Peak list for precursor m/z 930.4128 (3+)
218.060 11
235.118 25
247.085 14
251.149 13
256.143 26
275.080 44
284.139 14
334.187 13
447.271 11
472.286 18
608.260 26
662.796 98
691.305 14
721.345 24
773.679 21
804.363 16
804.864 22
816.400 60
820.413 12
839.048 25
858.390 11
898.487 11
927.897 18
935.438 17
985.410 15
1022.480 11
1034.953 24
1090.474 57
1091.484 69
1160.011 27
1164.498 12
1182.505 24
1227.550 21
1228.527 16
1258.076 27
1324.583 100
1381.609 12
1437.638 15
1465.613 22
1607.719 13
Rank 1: [+57.0215]-GC[+57.0215]PVHLVDSC[+57.0215]PWPHC[+57.0215]NPSC[+57.0215]PTVR (prob. 0.70)
Measured neutral mass: 2788.217 Da
Marked peaks:
- 472.29: y4
- 816.40: y7
- 1090.47: y9
- 1324.58: y11
- 662.80: y11²⁺
- 1607.72: y13
- 804.36: y13²⁺
- 927.90: y15²⁺
- 985.41: y16²⁺
- 1034.95: y17²⁺
- 1091.48: y18²⁺
- 1160.01: y19²⁺
- 1258.08: y21²⁺
- 839.05: y21³⁺
- 275.08: b2
- 608.26: b5
- 721.35: b6
- 820.41: b7
- 935.44: b8
- 1022.48: b9
- 1182.51: b10
- 1164.50: b10-H2O
- 247.09: a2
- 235.12: int PH
- 251.15: int HL
- 256.14: int PW-CO
- 284.14: int PW
- 334.19: int PVH
- 447.27: int PVHL
- 804.86: y13²⁺+i

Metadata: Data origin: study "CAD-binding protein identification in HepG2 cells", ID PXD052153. This one is from Homo sapiens. Recorded for this sample: strain: HepG2; material: cell lysate; genotype: stable expression of FLAG-tagged CAD; treatment: pull-down with bait FLAG-CAD; extract: anti-FLAG M2 affinity purification, on-bead tryptic digest. Proteins were cut into peptides with trypsin. How were the spectra acquired? On Q Exactive, using HCD.